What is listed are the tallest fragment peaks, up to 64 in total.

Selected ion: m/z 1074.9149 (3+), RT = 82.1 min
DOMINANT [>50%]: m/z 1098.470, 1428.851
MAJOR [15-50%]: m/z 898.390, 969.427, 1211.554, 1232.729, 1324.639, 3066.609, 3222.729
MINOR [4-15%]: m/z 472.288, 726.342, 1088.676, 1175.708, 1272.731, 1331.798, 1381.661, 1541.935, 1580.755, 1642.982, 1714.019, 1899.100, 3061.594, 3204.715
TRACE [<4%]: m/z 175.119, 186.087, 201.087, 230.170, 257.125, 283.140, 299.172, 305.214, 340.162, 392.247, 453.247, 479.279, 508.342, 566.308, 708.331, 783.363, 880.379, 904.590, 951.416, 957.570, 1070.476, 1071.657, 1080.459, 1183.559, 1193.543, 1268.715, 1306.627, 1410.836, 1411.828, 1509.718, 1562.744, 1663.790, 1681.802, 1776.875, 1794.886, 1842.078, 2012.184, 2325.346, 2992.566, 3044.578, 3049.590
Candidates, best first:
  (+304.21)-SSSC(+57.02)GDAELLGQATLPVGSPSK(+304.21)PLSR 99%
Mods: a TMTpro tag on the N-terminus, carbamidomethylation on C4 and a TMTpro tag on K22
Bonds covered: 22 of 25
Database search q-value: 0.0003
Protein: C2CD2-like (C2cd2l, F7EUW3)
Taxon: Rattus norvegicus
Assignments:
1428.85: y11
1098.47: b8
1211.55: b9
3222.73: precursor
898.39: b6
1324.64: b10
969.43: b7
1232.73: y9
1541.94: y12
1088.68: y7
1642.98: y13
1580.76: b13
1381.66: b11
1714.02: y14
1899.10: y16
472.29: y4
1175.71: y8
726.34: b4
1331.80: y10
1411.83: y11-NH3
1080.46: b8-H2O
1509.72: b12
1193.54: b9-H2O
1681.80: b14
783.36: b5
566.31: b3
2012.18: y17
1410.84: y11-H2O
392.25: b1
1663.79: b14-H2O
1070.48: a8
201.09: int(AE)
880.38: b6-H2O
186.09: int(GQ)
1183.56: a9
299.17: int(LGQ)
951.42: b7-H2O
1842.08: y15
2325.35: y20
479.28: b2
1776.88: b15-H2O
1794.89: b15
1306.63: b10-H2O
175.12: y1
1071.66: y7-NH3
1562.74: b13-H2O
257.13: int(GQA)
305.21: cleaved tag
904.59: y5
708.33: b4-H2O

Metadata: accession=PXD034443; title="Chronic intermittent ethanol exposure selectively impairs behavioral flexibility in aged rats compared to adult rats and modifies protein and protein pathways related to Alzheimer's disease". Sample organism: Rattus norvegicus. Sample details: material: hippocampus; time: young adult (8 weeks old at start); tmt mix: ethanol gavage and water gavage rats; fraction: 4. Enzyme: trypsin. MS instrument: Q Exactive HF.